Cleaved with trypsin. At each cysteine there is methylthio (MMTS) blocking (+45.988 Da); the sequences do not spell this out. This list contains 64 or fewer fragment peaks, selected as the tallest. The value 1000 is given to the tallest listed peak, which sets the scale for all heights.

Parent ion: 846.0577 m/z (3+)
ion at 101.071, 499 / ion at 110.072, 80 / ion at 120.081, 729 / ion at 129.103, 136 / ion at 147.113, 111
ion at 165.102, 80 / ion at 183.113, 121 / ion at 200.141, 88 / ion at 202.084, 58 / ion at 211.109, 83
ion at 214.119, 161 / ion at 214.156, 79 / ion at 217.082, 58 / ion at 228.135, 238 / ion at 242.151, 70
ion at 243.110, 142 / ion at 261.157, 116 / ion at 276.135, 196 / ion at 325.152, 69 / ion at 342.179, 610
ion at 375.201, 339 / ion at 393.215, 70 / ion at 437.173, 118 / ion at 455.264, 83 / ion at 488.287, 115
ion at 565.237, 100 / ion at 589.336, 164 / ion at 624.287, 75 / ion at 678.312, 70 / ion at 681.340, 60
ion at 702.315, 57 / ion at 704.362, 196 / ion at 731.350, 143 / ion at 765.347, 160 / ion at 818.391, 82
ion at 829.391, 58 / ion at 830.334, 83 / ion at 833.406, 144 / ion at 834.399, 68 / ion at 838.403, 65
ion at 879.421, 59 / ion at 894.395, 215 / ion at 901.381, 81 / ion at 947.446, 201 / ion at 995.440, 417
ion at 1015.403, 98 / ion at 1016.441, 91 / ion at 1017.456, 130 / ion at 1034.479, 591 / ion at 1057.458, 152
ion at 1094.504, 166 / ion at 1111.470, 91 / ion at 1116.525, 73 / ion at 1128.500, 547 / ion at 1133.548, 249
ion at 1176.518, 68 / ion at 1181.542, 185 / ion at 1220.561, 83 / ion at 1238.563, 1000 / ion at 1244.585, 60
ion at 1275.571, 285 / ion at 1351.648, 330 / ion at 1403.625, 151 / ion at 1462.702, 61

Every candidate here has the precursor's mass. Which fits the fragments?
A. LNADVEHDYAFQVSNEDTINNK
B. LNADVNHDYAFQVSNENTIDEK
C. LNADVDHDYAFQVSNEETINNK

Choice A, LNADVEHDYAFQVSNEDTINNK. Matched b and y ions by option: 17 for A, 3 for B and 7 for C.

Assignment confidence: high, 99%
Marked peaks: Q immonium (101.071) | H immonium (110.072) | F immonium (120.081) | y1-H2O (129.103) | y1 (147.113) | a2 (200.141) | internal-SN (202.084) | b2-NH3 (211.109) | internal-DT (217.082) | b2 (228.135) | y2 (261.157) | internal-FQ (276.135) | internal-INN (342.179) | y3 (375.201) | y4 (488.287) | y5 (589.336) | b12^2 (702.315) | y6 (704.362) | y13-H2O^2 (731.350) | y7 (833.406) | b8 (894.395) | y8 (947.446) | b18-NH3^2 (1016.441) | y9-NH3 (1017.456) | y9 (1034.479) | b9 (1057.458) | b10-NH3 (1111.470) | y10-NH3 (1116.525) | b10 (1128.500) | y10 (1133.548) | y11-NH3 (1244.585) | b11 (1275.571) | b12 (1403.625)